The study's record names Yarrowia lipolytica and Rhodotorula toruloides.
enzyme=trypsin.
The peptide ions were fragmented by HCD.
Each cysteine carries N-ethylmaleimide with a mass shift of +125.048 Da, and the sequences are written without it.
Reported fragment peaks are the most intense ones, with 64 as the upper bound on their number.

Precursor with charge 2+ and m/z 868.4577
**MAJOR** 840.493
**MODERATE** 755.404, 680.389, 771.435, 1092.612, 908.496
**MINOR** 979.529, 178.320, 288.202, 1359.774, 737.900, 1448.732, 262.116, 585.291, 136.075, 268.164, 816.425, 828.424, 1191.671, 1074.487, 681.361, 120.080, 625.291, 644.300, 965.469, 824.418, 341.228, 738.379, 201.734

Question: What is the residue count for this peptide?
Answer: Residues: 16.

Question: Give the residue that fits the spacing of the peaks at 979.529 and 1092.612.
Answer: The observed gap, 113.083, agrees with the residue mass of leucine or isoleucine (L/I), 113.084.

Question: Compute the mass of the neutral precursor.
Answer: M = (m/z − 1.00728) × 2 = 1734.901 Da.

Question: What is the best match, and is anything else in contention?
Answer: NFDPAVLAHPALSDLR
Reliability: 0.99

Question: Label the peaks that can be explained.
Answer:
288.202 → y2
771.435 → y7
908.496 → y8
979.529 → y9
1092.612 → y10
1191.671 → y11
1359.774 → y13
680.389 → y13(2+)
737.900 → y14(2+)
262.116 → b2
644.300 → b6
828.424 → b8
965.469 → b9
1448.732 → b14
268.164 → internal PAV
120.080 → immonium F

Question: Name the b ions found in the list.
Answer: b2, b6, b8, b9 and b14.